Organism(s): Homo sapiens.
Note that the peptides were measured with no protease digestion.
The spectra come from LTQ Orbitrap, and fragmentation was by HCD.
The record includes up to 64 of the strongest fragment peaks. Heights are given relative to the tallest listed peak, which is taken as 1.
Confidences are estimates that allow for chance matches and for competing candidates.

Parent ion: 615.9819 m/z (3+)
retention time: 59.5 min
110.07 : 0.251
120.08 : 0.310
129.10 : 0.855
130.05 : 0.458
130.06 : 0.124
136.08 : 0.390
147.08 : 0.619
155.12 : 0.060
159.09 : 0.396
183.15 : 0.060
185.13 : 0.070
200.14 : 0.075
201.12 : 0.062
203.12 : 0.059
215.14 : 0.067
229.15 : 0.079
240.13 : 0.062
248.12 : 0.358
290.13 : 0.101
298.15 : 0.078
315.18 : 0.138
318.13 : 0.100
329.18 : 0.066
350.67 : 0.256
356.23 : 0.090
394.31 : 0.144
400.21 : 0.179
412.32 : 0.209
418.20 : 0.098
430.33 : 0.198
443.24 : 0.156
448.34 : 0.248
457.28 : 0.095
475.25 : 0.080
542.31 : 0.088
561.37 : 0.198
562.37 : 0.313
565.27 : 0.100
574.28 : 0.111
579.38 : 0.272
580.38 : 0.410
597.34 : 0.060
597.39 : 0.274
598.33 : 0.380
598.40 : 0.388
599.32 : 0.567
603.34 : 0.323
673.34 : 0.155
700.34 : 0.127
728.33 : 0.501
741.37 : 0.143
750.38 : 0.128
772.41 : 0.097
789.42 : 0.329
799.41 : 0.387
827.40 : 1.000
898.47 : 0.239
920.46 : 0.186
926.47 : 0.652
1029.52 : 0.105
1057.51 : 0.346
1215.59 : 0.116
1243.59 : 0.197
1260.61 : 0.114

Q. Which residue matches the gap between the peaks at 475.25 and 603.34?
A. They sit 128.09 apart, and that matches lysine (K) (residue mass 128.09).

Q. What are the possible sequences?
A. SSSRFYVVMWKQVTQ, 99%

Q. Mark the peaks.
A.
immonium F	120.08
y1-NH3+	130.05
immonium Y	136.08
y1+	147.08
immonium W	159.09
int(VT)	201.12
y2+	248.12
int(MW-CO)	290.13
int(WK)	315.18
int(MW)	318.13
y3-H2O+	329.18
int(KQV)	356.23
b4+	418.20
int(WKQ)	443.24
int(KQVT)	457.28
y4+	475.25
int(WKQV)	542.31
b5+	565.27
int(MWKQ)	574.28
y5+	603.34
a6+	700.34
b6+	728.33
b12-H2O++	741.37
b12++	750.38
y6+	789.42
a7+	799.41
b7+	827.40
a8+	898.47
y7+	920.46
b8+	926.47
a9+	1029.52
b9+	1057.51
a10+	1215.59
b10+	1243.59